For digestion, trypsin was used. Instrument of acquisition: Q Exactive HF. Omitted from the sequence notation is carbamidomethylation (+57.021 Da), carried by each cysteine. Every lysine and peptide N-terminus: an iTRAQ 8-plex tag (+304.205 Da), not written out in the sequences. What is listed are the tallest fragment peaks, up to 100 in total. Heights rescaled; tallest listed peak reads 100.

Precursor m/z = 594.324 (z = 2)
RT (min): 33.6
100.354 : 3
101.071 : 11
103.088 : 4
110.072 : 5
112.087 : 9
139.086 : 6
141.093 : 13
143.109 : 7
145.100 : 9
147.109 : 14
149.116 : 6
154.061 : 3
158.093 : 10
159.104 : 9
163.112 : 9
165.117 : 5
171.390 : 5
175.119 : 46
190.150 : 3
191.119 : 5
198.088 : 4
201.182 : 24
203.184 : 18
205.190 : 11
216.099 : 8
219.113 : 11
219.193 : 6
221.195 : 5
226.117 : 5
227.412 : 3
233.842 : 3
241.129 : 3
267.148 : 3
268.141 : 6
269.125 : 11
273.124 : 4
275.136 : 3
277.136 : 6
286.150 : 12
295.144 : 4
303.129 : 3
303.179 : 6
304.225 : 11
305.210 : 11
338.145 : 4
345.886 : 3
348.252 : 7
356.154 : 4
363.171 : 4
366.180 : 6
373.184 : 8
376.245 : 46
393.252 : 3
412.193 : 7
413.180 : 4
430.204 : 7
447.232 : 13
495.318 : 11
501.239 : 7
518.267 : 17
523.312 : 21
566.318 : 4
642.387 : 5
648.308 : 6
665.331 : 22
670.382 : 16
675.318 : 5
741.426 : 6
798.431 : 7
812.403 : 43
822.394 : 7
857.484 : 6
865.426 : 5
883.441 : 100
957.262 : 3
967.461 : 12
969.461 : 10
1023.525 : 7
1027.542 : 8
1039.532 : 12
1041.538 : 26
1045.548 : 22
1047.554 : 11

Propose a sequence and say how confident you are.
AFFAGSQR, near certain, 99%

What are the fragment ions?
* 101.071 = imm(Q)
* 112.087 = imm(R-17)
* 158.093 = y_1-17
* 175.119 = y_1
* 198.088 = internal AGS-18
* 216.099 = internal AGS
* 286.150 = y_2-17
* 303.179 = y_2
* 305.210 = tag ion
* 348.252 = a_1
* 366.180 = internal FFA
* 373.184 = y_3-17
* 376.245 = b_1
* 430.204 = y_4-17
* 447.232 = y_4
* 495.318 = a_2
* 501.239 = y_5-17
* 518.267 = y_5
* 523.312 = b_2
* 642.387 = a_3
* 648.308 = y_6-17
* 665.331 = y_6
* 670.382 = b_3
* 741.426 = b_4
* 798.431 = b_5
* 812.403 = y_7

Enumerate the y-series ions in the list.
y1, y2, y4, y5, y6 and y7.